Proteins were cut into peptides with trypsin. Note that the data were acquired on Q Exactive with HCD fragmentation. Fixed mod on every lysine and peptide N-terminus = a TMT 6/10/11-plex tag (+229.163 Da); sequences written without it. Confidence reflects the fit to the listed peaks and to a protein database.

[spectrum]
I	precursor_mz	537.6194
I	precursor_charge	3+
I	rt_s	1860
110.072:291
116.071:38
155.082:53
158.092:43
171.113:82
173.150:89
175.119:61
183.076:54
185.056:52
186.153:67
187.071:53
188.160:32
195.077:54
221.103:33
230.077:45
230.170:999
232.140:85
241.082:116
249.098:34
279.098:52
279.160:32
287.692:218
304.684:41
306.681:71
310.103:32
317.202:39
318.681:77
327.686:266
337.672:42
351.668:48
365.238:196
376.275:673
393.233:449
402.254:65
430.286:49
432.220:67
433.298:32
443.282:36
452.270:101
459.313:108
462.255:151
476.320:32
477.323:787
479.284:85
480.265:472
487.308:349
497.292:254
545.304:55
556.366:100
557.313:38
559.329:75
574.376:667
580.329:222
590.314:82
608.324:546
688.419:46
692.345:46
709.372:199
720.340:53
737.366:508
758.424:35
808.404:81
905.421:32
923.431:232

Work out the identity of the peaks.
- 230.170: intact tag
- 477.323: y2
- 376.275: y1
- 574.376: y3
- 608.324: b3
- 737.366: b4
- 480.265: b2
- 393.233: b1
- 923.431: b6
- 580.329: a3
- 287.692: y3(2+)
- 709.372: a4
- 365.238: a1
- 462.255: b2-18
- 459.313: y2-18
- 452.270: a2
- 556.366: y3-18
- 590.314: b3-18
- 808.404: b5
- 187.071: int. AD
- 720.340: b4-17
- 688.419: y4
- 230.077: int. DN
- 905.421: b6-18

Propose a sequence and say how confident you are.
YSQEADNPTK
Certainty: near certain, 99%
Competing matches: none found

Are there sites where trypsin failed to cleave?
No site was missed.

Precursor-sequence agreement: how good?
Error in ppm: +0.6 (calculated m/z 537.6191).